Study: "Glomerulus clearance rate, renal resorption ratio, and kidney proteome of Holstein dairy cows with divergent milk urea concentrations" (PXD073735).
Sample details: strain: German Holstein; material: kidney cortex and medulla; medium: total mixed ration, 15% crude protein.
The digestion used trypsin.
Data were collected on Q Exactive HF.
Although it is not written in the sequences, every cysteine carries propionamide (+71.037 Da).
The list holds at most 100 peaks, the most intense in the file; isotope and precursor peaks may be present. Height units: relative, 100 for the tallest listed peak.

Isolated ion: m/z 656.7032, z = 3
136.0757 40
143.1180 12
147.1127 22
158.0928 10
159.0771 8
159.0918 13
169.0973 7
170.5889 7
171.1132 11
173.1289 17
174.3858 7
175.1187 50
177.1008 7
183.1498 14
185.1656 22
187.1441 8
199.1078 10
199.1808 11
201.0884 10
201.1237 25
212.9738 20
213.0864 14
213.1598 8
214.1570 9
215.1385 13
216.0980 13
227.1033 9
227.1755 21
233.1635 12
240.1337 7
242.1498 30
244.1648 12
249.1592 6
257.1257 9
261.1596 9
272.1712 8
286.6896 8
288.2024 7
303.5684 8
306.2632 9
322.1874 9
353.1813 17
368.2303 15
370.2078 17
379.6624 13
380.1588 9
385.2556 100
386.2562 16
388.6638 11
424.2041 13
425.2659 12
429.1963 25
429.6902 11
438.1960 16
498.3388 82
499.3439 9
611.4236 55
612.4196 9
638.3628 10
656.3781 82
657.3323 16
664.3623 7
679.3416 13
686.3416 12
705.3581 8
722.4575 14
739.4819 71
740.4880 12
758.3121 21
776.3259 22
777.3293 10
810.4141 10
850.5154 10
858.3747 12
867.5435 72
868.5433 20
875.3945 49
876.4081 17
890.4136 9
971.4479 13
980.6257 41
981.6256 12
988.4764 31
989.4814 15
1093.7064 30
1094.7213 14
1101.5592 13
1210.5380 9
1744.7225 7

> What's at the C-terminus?
Arginine (R).

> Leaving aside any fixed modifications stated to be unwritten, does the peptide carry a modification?
No reportable modification.

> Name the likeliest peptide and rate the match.
CKEENTVILQQLLPLR - 99%

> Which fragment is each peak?
175.1187: y1; 288.2024: y2; 385.2556: y3; 498.3388: y4; 611.4236: y5; 739.4819: y6; 867.5435: y7; 980.6257: y8; 1093.7064: y9; 776.3259: b6; 388.6638: b6++; 875.3945: b7; 438.1960: b7++; 988.4764: b8; 1101.5592: b9; 679.3416: b11++; 158.0928: y1-NH3; 368.2303: y3-NH3; 722.4575: y6-NH3; 850.5154: y7-NH3; 758.3121: b6-H2O; 379.6624: b6-H2O++; 429.1963: b7-H2O++; 429.6902: b7-NH3++; 971.4479: b8-NH3; 173.1289: internal TV-CO; 185.1656: internal VI-CO; 199.1808: internal IL-CO; 201.1237: internal TV; 213.1598: internal VI; 214.1570: internal LQ-CO; 216.0980: internal NT; 227.1755: internal IL; 242.1498: internal LQ; 257.1257: internal QQ; 370.2078: internal LQQ; 386.2562: y3 M+1; 499.3439: y4 M+1; 740.4880: y6 M+1; 777.3293: b6 M+1; 868.5433: y7 M+1; 981.6256: y8 M+1; 989.4814: b8 M+1

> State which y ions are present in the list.
y1, y2, y3, y4, y5, y6, y7, y8 and y9.

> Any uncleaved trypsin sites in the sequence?
Missed cleavage count: 1; located after K2.

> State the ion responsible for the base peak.
The peak at m/z 385.2556 is y3: the last 3 residues (PLR), charge 1+.